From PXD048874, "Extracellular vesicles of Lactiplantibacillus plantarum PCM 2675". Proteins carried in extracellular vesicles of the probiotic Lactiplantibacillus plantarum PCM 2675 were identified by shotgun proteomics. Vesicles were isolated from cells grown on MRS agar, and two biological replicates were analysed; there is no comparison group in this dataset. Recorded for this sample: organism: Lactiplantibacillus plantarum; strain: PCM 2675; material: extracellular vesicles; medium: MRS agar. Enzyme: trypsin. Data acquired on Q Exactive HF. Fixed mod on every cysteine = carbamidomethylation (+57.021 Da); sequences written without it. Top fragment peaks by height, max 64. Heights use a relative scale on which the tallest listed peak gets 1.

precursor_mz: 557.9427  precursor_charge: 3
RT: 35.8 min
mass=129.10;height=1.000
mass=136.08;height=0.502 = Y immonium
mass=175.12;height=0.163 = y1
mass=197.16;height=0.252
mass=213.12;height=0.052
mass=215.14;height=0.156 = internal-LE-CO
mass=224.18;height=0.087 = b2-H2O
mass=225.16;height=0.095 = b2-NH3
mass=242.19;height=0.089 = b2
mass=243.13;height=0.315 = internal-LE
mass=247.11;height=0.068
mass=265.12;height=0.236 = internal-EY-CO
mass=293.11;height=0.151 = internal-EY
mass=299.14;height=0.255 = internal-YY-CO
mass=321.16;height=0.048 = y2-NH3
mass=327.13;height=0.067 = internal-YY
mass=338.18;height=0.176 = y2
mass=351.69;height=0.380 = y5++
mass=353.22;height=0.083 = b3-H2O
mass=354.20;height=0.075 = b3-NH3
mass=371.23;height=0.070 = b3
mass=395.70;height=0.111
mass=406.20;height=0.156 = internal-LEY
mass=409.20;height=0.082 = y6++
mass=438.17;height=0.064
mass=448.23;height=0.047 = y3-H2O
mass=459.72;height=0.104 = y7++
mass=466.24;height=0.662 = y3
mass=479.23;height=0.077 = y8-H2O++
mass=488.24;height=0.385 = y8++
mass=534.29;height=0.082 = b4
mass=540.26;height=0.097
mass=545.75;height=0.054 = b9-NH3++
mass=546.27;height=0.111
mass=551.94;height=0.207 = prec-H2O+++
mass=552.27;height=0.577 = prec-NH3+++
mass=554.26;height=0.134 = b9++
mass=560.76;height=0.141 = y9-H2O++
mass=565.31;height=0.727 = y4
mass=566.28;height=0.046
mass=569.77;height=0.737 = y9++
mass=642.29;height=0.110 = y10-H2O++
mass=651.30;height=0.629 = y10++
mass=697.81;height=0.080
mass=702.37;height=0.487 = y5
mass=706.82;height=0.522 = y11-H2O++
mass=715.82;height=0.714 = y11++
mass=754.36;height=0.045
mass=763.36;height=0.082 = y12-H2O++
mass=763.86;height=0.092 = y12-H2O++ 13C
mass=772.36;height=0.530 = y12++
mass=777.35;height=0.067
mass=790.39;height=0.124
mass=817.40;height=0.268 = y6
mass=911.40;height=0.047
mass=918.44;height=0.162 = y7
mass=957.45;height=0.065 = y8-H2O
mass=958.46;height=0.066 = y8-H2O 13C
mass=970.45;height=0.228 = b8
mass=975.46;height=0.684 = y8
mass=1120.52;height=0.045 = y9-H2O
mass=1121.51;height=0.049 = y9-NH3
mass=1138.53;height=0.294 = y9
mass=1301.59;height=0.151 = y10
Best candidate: KLEYYGTDHVQYR, probability 99%
Modified residues: none
Elemental formula: C76H110N20O23
Calculated monoisotopic mass: 1670.8053 Da
Precursor error: +0.6 ppm
Bonds covered: 12 of 12
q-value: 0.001
Termini: one end was not made by the enzyme
Order taken from the database: none